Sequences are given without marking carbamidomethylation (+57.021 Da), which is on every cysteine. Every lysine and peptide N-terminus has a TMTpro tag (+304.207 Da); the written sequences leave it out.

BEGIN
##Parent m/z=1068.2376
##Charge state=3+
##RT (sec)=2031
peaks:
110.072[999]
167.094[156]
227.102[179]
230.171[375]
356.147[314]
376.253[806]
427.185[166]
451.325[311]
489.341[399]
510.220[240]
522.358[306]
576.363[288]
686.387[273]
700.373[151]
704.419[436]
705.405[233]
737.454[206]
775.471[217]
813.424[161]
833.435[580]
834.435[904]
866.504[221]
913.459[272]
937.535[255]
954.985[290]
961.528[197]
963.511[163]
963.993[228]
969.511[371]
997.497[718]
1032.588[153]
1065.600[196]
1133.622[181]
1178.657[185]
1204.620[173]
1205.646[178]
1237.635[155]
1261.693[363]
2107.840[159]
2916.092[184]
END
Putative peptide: ALSQAGEATAGHPEEATVIQAESQAK
Est. probability: 0.99
Mods: only the fixed ones | Monoisotopic mass: 3201.6763 Da | Mass error: +4.6 ppm | Explained intensity: 54% | Bond coverage: 16 of 25 | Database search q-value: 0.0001 | From protein: A-kinase anchor protein 5 (Akap5, D3YVF0) | Location: 319-344
Peak identities: {"y1": 451.325, "y2": 522.358, "y4": 737.454, "y5": 866.504, "y6": 937.535, "y7": 1065.600, "y8": 1178.657, "b1": 376.253, "b2": 489.341, "b3": 576.363, "b4": 704.419, "b5": 775.471, "b7": 961.528, "b8": 1032.588, "b9": 1133.622, "b11": 1261.693, "y21-18^2": 1205.646, "b17-17^2": 954.985, "PEE internal": 356.147, "PEEA internal": 427.185, "imm H": 110.072}

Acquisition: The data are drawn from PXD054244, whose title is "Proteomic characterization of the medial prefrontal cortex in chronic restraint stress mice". The sample analysed here came from Mus musculus. Experimental condition: material: medial prefrontal cortex. Digestion protease: trypsin. Mass spectrometer: Orbitrap Fusion Lumos.